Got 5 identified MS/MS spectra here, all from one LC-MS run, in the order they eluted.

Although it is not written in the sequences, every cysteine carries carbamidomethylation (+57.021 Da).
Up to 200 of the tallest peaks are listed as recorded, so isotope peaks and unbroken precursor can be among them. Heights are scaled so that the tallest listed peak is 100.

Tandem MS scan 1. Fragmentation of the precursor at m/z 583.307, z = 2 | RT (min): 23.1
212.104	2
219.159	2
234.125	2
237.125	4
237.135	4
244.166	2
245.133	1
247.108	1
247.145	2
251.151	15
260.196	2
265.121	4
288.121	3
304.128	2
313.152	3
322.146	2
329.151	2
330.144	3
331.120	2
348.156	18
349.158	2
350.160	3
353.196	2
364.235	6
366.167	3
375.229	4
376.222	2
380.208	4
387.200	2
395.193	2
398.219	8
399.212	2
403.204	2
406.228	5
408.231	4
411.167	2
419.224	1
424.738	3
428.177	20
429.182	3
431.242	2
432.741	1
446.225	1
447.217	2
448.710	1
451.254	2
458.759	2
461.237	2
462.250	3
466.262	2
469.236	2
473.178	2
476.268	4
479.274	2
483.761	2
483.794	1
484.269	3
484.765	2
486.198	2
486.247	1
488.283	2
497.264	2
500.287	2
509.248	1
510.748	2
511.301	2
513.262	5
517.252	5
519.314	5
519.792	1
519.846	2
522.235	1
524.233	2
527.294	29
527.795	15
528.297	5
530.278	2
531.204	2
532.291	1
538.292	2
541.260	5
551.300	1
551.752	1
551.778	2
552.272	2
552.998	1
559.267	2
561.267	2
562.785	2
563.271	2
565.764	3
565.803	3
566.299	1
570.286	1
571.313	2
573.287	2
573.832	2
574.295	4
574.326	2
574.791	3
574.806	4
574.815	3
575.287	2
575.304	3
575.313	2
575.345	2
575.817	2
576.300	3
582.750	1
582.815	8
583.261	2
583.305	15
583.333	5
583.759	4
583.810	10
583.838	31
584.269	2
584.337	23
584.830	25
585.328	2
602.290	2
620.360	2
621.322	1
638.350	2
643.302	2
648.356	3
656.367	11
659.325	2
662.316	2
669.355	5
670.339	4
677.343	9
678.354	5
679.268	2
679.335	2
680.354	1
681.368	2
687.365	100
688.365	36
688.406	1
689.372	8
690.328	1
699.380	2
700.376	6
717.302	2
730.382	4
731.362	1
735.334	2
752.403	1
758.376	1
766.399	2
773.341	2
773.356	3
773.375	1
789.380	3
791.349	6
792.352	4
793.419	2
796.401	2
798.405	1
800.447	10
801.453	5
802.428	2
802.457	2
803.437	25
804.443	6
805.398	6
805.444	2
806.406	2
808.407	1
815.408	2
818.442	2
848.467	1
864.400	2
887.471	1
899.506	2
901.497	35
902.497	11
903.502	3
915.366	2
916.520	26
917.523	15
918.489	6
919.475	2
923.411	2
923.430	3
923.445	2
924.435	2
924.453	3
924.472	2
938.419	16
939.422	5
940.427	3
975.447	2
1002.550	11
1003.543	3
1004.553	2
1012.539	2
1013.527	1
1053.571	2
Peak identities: y6 = 687.365 | y6 iso1 = 688.365 | y8 = 901.497 | internal PNTD = 428.177 | b3-H2O = 348.156 | p++ = 583.305 | y8 iso1 = 902.497 | y9 = 1002.550 | y7 = 800.447 | p++ iso1 = 583.810 | y6 iso2 = 689.372 | internal PNTDI = 541.260 | y7 iso1 = 801.453 | y6-H2O = 669.355 | p-H2O++ = 574.295 | p-NH3++ = 574.806 | y4 = 476.268 | a2 = 237.125 | y6-NH3 = 670.339 | b2 = 265.121 | y3 = 375.229 | internal PNTD iso1 = 429.182 | y8 iso2 = 903.502 | b3 = 366.167 | p-NH3++ iso1 = 575.304 | internal PNT = 313.152 | y7 iso2 = 802.457 | y8++ = 451.254 | b4-H2O = 461.237 | y2 = 260.196 | b3-H2O iso1 = 349.158 | y5-NH3 = 573.287 | b7-H2O = 773.375 | b2-H2O = 247.108
Ranked matches:
  YTTLPNTDIK (prob. 99%)
Theoretical neutral mass: 1164.6027 Da
Order not shown by the fragments: P5-N6, I9-K10
Further peaks fit a co-eluting peptide: LHIFHLSTAK (2+), giving b2 = 251.151 | b3 = 364.235 | y4 = 406.228 | b4 = 511.301 | y5 = 519.314 | y7 = 803.437 | y8 = 916.520

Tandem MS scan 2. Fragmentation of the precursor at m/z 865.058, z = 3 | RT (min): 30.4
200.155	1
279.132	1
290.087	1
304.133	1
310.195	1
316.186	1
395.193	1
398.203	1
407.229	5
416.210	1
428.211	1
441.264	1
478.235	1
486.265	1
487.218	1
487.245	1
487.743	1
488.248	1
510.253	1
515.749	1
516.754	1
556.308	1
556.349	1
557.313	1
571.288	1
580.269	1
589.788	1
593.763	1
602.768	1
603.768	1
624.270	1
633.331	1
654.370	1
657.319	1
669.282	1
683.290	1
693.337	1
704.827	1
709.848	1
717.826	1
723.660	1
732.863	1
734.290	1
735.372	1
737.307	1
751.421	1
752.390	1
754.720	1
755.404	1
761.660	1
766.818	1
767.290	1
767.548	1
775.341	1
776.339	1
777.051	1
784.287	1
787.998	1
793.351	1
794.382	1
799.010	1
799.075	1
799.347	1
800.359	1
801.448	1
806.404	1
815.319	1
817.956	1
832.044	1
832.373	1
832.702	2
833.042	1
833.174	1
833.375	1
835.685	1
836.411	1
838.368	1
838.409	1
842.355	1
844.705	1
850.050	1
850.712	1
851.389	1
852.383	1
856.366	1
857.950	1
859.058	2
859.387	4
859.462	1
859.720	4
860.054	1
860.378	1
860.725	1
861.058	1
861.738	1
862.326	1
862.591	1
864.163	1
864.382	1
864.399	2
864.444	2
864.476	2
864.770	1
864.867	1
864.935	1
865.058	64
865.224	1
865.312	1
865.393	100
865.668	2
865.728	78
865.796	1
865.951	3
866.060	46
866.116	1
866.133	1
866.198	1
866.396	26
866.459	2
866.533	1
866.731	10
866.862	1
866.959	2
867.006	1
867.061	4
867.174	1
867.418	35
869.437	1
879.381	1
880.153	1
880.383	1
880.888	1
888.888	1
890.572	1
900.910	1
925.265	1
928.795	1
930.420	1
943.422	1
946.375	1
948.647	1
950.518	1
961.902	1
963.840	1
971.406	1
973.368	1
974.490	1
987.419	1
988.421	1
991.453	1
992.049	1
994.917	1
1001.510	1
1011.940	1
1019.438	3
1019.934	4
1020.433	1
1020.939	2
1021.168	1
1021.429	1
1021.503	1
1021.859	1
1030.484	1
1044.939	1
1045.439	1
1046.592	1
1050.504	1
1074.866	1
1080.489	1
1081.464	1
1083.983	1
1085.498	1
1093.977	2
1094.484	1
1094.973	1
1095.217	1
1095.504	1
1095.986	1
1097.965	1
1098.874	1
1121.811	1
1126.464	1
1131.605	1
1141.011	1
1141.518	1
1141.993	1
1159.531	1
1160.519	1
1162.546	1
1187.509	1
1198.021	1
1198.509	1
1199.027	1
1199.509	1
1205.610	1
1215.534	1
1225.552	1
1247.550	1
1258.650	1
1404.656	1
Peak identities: p+++ iso1 = 865.393 | p+++ iso2 = 865.728 | p+++ = 865.058 | p+++ iso3 = 866.060 | y3 = 407.229 | p-NH3+++ = 859.387 | y17++ iso1 = 1019.934 | p-NH3+++ iso1 = 859.720 | y17++ = 1019.438 | b19++ = 1093.977 | y17++ iso3 = 1020.939 | p-H2O+++ = 859.058 | y8++ = 487.245 | b4 = 428.211 | p-NH3+++ iso2 = 860.054 | y20+++ iso1 = 799.347 | y17++ iso2 = 1020.433 | y20++ = 1198.021 | y20+++ = 799.010 | b5 = 556.308 | b19++ iso1 = 1094.484 | b10++ = 602.768 | y9++ = 515.749 | b15++ = 879.381 | y13++ = 775.341 | y8++ iso1 = 487.743 | b10-H2O++ = 593.763 | y10-H2O = 1141.518 | y8-H2O++ = 478.235 | b17++ = 987.419 | internal KPDF = 488.248 | y10 = 1159.531 | y10++ = 580.269 | y16-H2O++ = 961.902 | y9 = 1030.484 | b10-NH3 = 1187.509 | y21++ = 1247.550 | b5 iso1 = 557.313 | y6 = 735.372 | b12++ = 717.826 | y7 = 836.411 | y19++ = 1141.011 | b21-NH3++ = 1215.534 | y13-NH3++ = 766.818
Ranked matches:
  VVNDKPDFECMVEGHTDNVPYK (prob. 99%)
Theoretical neutral mass: 2592.1625 Da
Order not shown by the fragments: P6-E9, M11-V12, N18-V19, P20-K22

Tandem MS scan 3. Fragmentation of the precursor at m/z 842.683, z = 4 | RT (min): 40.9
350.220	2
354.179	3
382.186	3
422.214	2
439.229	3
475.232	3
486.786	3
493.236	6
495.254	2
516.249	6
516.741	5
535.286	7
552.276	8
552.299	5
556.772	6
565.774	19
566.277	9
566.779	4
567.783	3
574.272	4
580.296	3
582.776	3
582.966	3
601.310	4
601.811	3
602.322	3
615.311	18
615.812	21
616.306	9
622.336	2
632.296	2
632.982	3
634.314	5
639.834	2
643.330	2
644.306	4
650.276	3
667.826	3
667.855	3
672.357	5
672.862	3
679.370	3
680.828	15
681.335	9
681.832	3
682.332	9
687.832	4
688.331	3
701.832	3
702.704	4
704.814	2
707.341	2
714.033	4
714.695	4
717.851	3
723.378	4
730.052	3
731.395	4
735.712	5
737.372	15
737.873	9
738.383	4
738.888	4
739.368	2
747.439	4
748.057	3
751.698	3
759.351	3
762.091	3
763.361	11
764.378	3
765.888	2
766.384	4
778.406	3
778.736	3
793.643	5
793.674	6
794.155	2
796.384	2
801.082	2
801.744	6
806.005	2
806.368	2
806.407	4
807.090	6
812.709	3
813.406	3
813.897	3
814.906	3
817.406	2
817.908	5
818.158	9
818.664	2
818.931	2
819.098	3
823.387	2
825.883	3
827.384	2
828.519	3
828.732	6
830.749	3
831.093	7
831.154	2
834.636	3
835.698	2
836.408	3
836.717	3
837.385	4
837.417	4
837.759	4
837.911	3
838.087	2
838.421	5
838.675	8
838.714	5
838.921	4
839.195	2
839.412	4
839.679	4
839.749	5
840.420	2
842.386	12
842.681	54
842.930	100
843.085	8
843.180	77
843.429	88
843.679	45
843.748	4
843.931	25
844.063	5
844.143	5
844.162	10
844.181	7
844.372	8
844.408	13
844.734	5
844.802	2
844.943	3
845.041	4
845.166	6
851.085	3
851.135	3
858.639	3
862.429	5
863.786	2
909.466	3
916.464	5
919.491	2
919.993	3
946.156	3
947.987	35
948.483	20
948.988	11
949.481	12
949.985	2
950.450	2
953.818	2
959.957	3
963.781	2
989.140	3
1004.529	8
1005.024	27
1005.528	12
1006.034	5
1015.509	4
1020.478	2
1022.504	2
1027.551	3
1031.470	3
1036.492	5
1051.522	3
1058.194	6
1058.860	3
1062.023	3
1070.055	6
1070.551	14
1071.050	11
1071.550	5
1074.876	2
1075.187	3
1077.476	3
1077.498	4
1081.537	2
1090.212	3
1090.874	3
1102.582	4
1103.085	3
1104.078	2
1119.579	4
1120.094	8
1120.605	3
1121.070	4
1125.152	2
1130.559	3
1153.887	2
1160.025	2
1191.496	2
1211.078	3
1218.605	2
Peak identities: p++++ iso1 = 842.930 | p++++ iso3 = 843.429 | p++++ iso2 = 843.180 | p++++ = 842.681 | b17++ = 947.987 | b11++ iso1 = 615.812 | b17++ iso1 = 948.483 | b10++ = 565.774 | b11++ = 615.311 | b12++ = 680.828 | b13++ = 737.372 | y19++ iso1 = 1070.551 | y7-H2O = 844.408 | y6 = 763.361 | y19++ iso2 = 1071.050 | b17++ iso2 = 948.988 | b12++ iso1 = 681.335 | b13++ iso1 = 737.873 | b10++ iso1 = 566.277 | y29++++ iso1 = 818.158 | p-NH3++++ iso1 = 838.675 | y18++ = 1004.529 | y19++ = 1070.055 | b10-H2O++ = 556.772 | b9++ = 516.249 | b22+++ = 807.090 | y7 = 862.429 | y19++ iso3 = 1071.550 | p-NH3++++ = 838.421 | y29++++ = 817.908 | b8 = 916.464 | y9 = 1036.492 | b20++ = 1102.582 | b10++ iso2 = 566.779 | y20++ = 1119.579 | b14++ iso1 = 766.384 | y10-NH3++ = 574.272 | p-NH3++++ iso2 = 838.921 | b20++ iso1 = 1103.085 | y6++ = 382.186 | b4 = 439.229 | y16++ iso1 = 919.993 | b9 = 1031.470 | b10 = 1130.559 | y8++ = 475.232 | b12++ iso2 = 681.832 | b15-H2O++ = 813.897 | y5 = 650.276 | y29+++ = 1090.212 | y10++ = 582.776 | internal GNLH = 422.214 | b14++ = 765.888 | y16++ = 919.491
Ranked matches:
  VPQNYKDADVVMLGNLHPLVQSSVLDQMEK (prob. 90%)
Theoretical neutral mass: 3366.6952 Da
Order not shown by the fragments: P2-N4, Y5-A8, N15-H17, P18-V20, D26-K30

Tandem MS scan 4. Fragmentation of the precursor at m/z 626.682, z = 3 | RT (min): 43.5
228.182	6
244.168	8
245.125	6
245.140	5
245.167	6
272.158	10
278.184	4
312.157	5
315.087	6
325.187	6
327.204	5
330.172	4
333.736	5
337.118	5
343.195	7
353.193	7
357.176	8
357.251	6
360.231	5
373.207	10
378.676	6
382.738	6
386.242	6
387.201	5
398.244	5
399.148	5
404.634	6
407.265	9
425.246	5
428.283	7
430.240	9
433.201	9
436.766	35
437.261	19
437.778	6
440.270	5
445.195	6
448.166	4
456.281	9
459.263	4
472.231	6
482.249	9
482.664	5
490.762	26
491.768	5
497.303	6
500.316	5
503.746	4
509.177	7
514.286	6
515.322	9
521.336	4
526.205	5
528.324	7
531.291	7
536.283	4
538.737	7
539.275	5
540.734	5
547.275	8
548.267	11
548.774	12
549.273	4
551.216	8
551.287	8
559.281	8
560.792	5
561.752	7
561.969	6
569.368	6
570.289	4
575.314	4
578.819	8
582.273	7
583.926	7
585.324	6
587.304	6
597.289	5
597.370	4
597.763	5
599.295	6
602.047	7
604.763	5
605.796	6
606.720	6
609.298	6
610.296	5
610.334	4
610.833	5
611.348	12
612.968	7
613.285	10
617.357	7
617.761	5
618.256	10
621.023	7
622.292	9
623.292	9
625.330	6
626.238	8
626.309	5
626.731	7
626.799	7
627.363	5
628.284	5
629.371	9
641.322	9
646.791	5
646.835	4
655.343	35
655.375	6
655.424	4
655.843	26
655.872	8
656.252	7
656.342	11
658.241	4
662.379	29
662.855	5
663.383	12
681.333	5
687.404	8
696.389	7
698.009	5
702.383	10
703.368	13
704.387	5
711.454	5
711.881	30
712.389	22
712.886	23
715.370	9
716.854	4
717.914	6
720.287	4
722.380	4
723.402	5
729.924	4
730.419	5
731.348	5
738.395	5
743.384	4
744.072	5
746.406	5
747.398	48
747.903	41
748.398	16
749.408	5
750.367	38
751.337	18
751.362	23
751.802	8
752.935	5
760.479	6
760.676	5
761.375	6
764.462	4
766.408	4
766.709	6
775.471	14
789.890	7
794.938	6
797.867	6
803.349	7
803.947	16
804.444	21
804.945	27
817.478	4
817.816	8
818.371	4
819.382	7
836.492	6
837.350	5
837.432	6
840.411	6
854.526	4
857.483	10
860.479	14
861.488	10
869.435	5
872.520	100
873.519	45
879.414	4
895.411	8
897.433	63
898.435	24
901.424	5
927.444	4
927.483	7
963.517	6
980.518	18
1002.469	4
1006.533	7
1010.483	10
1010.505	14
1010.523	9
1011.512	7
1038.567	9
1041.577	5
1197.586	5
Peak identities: y13++ = 747.398 | y13++ iso1 = 747.903 | y11++ = 655.343 | y12++ = 711.881 | y14++ iso2 = 804.945 | y11++ iso1 = 655.843 | y8++ = 490.762 | y12++ iso2 = 712.886 | y12++ iso1 = 712.389 | y14++ iso1 = 804.444 | y8 = 980.518 | y13++ iso2 = 748.398 | y14++ = 803.947 | y15++ = 860.479 | y12-NH3++ = 703.368 | y9++ iso1 = 548.774 | y11++ iso2 = 656.342 | y9++ = 548.267 | b3 = 272.158 | b5 = 456.281 | y8-NH3++ = 482.249 | b13-NH3++ = 655.872 | a3 = 244.168 | y4 = 551.287 | a5 = 428.283 | y14-H2O++ = 794.938 | b6 = 569.368 | b13-H2O++ = 655.375 | y13-H2O++ = 738.395 | y9-H2O++ = 539.275 | y9++ iso2 = 549.273 | y11-NH3++ = 646.835
Ranked matches:
  GTILAIITDPFGKFEQK (prob. 99%)
Theoretical neutral mass: 1877.0299 Da
Order not shown by the fragments: G1-T2, I7-T8, P10-K13, F14-K17

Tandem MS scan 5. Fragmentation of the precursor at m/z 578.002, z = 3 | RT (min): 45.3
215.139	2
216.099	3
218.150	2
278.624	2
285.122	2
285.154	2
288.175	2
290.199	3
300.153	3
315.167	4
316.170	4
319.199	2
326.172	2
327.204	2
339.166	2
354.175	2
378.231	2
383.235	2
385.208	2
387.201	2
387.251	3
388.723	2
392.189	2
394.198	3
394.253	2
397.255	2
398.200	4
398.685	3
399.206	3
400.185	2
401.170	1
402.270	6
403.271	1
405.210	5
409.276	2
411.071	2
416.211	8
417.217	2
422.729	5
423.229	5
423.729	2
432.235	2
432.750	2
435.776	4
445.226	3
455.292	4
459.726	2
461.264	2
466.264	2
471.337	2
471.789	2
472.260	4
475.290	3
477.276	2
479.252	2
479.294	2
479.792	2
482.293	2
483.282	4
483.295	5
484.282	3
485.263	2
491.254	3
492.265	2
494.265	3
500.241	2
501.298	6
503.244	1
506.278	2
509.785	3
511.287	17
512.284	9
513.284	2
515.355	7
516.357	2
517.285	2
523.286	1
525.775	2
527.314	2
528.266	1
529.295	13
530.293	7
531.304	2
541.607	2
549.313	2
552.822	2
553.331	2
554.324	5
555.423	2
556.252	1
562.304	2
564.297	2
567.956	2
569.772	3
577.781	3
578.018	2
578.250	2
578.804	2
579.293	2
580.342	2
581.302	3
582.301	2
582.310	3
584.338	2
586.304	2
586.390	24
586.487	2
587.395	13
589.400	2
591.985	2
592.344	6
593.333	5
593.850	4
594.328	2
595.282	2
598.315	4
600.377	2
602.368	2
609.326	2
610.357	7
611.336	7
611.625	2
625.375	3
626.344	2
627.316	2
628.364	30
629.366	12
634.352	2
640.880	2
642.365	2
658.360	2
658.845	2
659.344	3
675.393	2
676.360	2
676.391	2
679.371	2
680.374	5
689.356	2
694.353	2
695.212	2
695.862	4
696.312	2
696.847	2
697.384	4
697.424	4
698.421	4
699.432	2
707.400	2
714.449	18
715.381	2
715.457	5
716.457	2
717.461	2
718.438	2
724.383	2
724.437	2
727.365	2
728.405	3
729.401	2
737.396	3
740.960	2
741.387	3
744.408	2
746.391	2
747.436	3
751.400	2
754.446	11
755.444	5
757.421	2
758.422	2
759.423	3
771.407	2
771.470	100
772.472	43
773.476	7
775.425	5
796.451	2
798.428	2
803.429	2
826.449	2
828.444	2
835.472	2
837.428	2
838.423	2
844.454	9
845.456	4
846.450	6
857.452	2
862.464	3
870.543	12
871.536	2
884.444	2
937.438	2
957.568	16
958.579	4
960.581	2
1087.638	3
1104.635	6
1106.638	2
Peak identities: y8 = 771.470 | y8 iso1 = 772.472 | b6 = 628.364 | y6 = 586.390 | y7 = 714.449 | b5-H2O = 511.287 | y10 = 957.568 | b5 = 529.295 | y6 iso1 = 587.395 | b6 iso1 = 629.366 | y9 = 870.543 | y8-NH3 = 754.446 | b8-H2O = 844.454 | b4 = 416.211 | y8 iso2 = 773.476 | b6-NH3 = 611.336 | y5 = 515.355 | b6-H2O = 610.357 | y4 = 402.270 | y11 = 1104.635 | a5 = 501.298 | y7 iso1 = 715.457 | y8-NH3 iso1 = 755.444 | b7 = 775.425 | b3 = 315.167 | b8-H2O iso1 = 845.456 | y10 iso1 = 958.579 | b4-H2O = 398.200 | y7-NH3 = 697.424 | y12-NH3++ = 593.850 | y9++ = 435.776 | b8 = 862.464 | b2 = 216.099 | a7 = 747.436 | y5 iso1 = 516.357 | internal VGQ = 285.154 | y11++ = 552.822 | internal TL = 215.139 | b4 iso1 = 417.217 | y7 iso2 = 716.457 | y2 = 218.150 | y10++ iso1 = 479.792 | y10++ = 479.294 | b7-H2O = 757.421 | y4 iso1 = 403.271
Ranked matches:
  TNVTLVFSVGQAILAAK (prob. 99%)
Theoretical neutral mass: 1730.9931 Da
Order not shown by the fragments: T1-N2, L14-A15, A16-K17

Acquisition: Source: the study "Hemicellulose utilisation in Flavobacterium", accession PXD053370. The sample originates from Flavobacterium sp. F52. Recorded for this sample: material: whole cells; medium: minimal A medium with glucose. The peptides come from proteins digested with trypsin. Instrument: Orbitrap Fusion.